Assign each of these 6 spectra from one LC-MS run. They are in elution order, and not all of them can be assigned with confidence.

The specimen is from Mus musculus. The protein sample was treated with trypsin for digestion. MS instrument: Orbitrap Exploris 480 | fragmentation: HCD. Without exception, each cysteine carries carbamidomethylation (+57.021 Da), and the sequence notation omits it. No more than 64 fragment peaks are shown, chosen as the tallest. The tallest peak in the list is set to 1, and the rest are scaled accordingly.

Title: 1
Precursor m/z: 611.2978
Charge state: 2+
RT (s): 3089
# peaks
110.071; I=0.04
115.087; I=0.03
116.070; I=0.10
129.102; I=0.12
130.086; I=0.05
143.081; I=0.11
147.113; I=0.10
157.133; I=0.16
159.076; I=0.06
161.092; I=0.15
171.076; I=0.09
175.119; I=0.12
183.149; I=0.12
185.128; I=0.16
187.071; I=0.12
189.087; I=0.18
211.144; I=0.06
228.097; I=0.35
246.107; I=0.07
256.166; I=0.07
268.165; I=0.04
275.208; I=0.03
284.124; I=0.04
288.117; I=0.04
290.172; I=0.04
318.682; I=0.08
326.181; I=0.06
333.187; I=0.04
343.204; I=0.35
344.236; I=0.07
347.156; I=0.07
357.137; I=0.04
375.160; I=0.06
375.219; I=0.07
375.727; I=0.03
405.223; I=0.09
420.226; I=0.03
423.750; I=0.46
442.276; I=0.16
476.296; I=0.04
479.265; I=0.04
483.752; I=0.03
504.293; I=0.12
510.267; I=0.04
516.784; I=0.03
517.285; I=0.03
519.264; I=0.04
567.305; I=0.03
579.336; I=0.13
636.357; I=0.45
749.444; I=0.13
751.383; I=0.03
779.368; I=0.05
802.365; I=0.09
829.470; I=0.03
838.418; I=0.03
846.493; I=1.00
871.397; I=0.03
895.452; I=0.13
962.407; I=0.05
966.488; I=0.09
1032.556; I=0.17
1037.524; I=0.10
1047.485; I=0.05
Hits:
1. SDTNRLDCLK - 0.45
2. another sequence or form - 0.55
Interpreted peaks:
129.102,y1-H2O
130.086,y1-NH3
147.113,y1
420.226,y3
510.267,y8^2
802.365,b7
962.407,b8
Probable second peptide in the scan: STGEPLGHVPAR, charge 2, m/z 610.82; its peaks: y1 175.119, b2 189.087, b3 246.107, y4 442.276, y5 579.336, y6 636.357, y7 749.444, b8 779.368, y8 846.493, y10 1032.556

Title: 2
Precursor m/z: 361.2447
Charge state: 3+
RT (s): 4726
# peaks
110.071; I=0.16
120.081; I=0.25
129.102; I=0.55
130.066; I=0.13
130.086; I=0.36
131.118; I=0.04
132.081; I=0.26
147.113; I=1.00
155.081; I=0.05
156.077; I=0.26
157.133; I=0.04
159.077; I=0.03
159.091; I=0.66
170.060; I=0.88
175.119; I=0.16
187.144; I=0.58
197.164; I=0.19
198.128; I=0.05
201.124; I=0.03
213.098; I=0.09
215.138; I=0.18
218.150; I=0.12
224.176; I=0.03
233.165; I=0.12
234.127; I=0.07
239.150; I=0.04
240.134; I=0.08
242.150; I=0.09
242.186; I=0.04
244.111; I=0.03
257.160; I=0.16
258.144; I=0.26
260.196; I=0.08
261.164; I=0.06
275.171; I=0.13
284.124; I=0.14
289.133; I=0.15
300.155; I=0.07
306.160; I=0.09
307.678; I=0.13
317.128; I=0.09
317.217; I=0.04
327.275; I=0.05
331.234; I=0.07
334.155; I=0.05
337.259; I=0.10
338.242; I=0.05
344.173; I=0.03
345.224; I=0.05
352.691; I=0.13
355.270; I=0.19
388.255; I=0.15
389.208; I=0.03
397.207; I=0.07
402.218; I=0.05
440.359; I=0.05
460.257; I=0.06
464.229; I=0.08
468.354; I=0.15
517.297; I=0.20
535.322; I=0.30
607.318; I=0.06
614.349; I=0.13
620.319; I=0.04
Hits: unassigned

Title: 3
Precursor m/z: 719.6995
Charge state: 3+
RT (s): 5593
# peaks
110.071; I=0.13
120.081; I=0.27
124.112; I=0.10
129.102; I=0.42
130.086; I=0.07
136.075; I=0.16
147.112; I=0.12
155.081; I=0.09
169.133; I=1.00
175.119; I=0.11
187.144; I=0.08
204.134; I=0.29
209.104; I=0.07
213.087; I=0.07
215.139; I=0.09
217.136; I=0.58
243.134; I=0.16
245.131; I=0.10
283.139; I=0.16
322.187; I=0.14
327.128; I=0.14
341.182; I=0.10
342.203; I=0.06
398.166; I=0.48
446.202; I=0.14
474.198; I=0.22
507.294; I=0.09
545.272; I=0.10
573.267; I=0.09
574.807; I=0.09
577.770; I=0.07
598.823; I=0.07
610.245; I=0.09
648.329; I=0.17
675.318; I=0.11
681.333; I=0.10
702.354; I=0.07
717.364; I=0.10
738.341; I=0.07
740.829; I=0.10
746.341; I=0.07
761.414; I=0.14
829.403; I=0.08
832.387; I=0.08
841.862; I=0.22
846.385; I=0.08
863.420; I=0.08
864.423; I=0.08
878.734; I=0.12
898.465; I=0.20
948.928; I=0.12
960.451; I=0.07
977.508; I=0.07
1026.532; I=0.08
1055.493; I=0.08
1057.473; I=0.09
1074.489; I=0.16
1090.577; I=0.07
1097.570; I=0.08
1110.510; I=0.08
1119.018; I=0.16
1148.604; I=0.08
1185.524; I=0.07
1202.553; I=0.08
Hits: unassigned
Part of the spectrum fits: LMPGQDPDKTISDMFQNQDRNQDGK, charge 4, m/z 720.33; its peaks: y1 147.112, y2 204.134, b2 245.131, y6 717.364, y7 832.387, y8 960.451, y9 1074.489, y10 1202.553

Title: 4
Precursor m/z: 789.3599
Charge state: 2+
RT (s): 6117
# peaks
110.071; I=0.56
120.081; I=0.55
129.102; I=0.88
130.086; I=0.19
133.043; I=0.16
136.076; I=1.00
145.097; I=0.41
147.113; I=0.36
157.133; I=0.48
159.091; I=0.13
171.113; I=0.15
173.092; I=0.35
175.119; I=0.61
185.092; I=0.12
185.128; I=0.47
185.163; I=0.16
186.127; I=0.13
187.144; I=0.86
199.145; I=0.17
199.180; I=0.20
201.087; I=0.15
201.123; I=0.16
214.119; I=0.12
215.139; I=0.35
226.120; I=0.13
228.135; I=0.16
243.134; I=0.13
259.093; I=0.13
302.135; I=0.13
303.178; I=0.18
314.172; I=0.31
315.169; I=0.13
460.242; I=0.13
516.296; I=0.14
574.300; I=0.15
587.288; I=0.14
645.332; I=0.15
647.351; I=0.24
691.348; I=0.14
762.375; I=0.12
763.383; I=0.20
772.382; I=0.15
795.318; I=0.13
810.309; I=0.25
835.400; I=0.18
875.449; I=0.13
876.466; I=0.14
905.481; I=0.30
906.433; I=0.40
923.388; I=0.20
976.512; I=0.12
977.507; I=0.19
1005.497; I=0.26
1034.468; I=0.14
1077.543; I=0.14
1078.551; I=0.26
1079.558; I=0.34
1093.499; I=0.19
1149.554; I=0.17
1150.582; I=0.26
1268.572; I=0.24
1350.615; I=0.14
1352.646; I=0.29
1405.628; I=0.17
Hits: unknown

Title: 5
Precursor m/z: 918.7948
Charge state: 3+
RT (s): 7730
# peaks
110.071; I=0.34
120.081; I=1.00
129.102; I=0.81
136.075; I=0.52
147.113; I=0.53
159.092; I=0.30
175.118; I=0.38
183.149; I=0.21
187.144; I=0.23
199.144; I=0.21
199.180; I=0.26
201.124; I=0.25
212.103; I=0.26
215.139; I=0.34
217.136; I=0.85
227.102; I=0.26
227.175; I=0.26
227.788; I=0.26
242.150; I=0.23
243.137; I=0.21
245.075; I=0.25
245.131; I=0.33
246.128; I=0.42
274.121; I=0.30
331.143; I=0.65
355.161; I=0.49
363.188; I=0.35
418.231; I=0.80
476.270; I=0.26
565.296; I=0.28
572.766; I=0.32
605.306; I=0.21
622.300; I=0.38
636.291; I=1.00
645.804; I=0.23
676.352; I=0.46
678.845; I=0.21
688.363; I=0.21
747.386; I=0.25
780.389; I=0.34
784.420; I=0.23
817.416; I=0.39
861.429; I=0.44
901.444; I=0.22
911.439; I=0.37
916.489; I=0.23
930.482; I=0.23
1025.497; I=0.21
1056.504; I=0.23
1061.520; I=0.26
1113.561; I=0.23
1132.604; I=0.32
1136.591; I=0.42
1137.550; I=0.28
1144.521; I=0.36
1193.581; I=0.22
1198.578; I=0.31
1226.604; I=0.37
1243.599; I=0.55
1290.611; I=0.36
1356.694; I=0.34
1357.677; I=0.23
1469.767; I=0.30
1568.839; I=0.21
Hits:
1. LLQELNATQFNITDEIMSQFPSSK - 0.85
2. another sequence or form - 0.15
Cleavages seen: 6 of 23 | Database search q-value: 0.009 | Taxon: Mus musculus
Interpreted peaks:
120.081,imm(F)
129.102,y1-H2O
147.113,y1
199.180,a2
227.175,b2
418.231,y4
565.296,y5
780.389,y7
911.439,y8
1469.767,b13-NH3
Probable second peptide in the scan: MLAEDELRDAVLLVFANKQDLPNAM(+15.99)NAAEITDK, charge 4, m/z 919.46; its peaks: b2 245.131, y3 363.188, y4 476.270, y6 676.352, y7 747.386, y8 861.429, b11 1243.599, b14 1568.839

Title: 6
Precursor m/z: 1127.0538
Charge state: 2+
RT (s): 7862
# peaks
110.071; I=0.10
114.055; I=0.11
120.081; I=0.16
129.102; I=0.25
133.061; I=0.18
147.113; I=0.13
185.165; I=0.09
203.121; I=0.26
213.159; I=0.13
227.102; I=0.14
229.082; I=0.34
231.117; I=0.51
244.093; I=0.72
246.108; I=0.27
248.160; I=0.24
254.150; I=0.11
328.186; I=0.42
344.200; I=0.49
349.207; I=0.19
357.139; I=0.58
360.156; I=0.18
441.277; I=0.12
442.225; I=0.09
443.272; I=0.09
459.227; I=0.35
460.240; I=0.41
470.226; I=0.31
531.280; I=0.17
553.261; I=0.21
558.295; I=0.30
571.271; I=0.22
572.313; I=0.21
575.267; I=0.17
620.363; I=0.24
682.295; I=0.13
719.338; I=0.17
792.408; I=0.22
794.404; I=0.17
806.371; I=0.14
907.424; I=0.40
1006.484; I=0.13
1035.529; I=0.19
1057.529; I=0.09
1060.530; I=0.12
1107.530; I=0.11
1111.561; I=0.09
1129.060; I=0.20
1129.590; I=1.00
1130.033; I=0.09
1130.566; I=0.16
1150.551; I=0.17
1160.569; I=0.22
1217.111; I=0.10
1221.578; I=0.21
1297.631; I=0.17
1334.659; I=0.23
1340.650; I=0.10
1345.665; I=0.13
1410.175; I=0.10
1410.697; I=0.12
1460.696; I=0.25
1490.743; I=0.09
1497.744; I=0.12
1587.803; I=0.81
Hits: no peptide assigned